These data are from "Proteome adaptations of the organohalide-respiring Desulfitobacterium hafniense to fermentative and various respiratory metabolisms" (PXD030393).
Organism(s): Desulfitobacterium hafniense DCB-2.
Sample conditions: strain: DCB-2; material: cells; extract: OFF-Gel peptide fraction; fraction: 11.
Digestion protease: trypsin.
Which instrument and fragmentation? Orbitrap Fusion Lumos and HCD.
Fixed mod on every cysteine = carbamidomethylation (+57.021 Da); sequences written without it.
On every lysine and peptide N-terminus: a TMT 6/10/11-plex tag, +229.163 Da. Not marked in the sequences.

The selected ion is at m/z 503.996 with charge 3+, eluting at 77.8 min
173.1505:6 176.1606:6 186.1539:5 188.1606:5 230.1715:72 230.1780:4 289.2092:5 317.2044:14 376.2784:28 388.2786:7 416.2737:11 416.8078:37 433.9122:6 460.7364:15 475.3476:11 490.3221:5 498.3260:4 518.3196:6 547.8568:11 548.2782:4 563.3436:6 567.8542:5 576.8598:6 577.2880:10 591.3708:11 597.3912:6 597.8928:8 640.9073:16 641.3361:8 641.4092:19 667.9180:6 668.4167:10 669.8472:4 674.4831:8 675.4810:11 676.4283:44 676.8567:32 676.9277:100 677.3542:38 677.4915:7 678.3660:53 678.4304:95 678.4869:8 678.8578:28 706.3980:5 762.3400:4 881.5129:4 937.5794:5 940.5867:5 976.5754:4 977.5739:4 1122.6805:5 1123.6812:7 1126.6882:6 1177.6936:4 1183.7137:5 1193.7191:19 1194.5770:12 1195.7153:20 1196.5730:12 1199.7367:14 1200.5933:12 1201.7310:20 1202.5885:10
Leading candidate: SVFDKVK
Match confidence: 0.99
PTMs: only the fixed ones
Molecular formula: C62[13C]12H123N12[15N]3O17
Calculated monoisotopic mass: 1508.9535 Da
Bonds covered: 6 of 6
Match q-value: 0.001
What each peak is: 376.2784: y1; 475.3476: y2; 416.8078: y3 2+; 547.8568: y5 2+; 597.3912: y6 2+; 317.2044: b1; 416.2737: b2; 563.3436: b3; 678.3660: b4; 518.3196: b5 2+; 567.8542: b6 2+; 289.2092: a1; 388.2786: a2; 230.1715: tag ion; 597.8928: y6 2+ M+1